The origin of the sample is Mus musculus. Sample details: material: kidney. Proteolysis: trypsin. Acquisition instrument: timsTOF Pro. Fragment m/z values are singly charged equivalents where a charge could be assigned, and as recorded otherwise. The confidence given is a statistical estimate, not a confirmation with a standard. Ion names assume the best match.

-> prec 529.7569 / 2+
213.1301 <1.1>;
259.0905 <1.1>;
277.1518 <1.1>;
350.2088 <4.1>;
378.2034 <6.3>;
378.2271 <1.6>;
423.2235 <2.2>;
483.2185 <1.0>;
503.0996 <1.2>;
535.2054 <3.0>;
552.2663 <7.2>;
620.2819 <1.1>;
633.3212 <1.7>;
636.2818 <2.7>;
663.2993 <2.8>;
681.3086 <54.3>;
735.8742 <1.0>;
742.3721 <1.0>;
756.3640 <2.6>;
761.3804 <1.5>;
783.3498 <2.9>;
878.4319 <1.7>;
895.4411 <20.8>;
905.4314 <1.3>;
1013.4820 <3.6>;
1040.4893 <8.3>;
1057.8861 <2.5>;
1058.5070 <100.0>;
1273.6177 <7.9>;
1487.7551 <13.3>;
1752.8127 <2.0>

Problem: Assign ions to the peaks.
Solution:
423.2235  y3 +FEK
552.2663  y4 +E
681.3086  y5 +E
895.4411  y6 +K(+86.04)
378.2034  b2 +YK(+86.04)
636.2818  b4 +EE
783.3498  b5 +F
663.2993  y5-H2O
350.2088  a2
1058.5070  parent
535.2054  internal-EEFE

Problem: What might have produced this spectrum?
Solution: YK(+86.04)EEFEK
Match confidence: 90%

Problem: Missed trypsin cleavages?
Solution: No, none.

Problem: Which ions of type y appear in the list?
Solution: y3, y4, y5 and y6.

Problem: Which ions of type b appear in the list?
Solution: b2, b4 and b5.